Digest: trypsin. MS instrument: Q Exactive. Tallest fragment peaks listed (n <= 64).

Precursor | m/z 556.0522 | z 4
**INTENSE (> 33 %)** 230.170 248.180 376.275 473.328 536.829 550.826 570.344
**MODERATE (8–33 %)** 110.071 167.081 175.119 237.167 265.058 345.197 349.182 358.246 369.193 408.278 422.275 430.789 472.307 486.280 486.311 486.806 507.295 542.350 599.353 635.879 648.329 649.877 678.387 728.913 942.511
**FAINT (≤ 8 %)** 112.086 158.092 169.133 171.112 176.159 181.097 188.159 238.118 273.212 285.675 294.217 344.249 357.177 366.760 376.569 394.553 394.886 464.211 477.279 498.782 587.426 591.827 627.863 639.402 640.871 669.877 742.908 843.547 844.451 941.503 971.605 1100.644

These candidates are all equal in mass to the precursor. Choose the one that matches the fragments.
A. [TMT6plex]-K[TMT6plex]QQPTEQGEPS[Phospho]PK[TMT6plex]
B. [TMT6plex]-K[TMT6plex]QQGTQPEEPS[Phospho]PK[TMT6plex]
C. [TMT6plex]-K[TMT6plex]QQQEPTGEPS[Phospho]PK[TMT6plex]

C

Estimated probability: 99%
Marked peaks: 230.170 is intact tag | 237.167 is y(2)++ | 294.217 is b(1)++ | 358.246 is b(2)++ | 369.193 is y(4)++ | 376.275 is y(1) | 422.275 is b(3)++ | 473.328 is y(2) | 542.350 is y(3)-H3PO4 | 550.826 is b(5)++ | 587.426 is b(1) | 599.353 is b(6)++ | 639.402 is y(4)-H3PO4 | 640.871 is b(7)-H2O++ | 649.877 is b(7)++ | 669.877 is b(8)-NH3++ | 678.387 is b(8)++ | 742.908 is b(9)++ | 843.547 is b(3) | 971.605 is b(4) | 1100.644 is b(5)